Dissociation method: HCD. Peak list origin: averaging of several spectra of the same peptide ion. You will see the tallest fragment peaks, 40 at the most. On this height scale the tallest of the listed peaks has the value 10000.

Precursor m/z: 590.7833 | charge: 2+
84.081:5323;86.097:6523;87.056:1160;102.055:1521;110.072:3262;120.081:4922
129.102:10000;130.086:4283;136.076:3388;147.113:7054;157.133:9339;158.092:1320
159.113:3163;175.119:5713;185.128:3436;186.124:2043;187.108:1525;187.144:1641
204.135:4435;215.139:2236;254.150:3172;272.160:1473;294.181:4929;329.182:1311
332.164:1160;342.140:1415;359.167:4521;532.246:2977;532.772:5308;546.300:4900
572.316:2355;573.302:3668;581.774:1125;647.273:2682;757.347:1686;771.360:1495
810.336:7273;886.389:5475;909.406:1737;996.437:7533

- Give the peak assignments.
  175.119: y1; 532.246: y4; 647.273: y5; 810.336: y6; 909.406: y7; 996.437: y8; 185.128: b2; 272.160: b3; 158.092: y1-17; 254.150: b3-18; 157.133: a2; 581.774: parent-18(2+); 86.097: imm(L/I); 87.056: imm(N); 102.055: imm(E); 136.076: imm(Y)

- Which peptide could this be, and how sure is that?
  AISVYDENNR
Conf.: 99%

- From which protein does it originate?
  Signal transduction histidine-protein kinase BarA (barA, P0AEC5), residues 85 to 94.

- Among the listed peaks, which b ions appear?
  b2 and b3.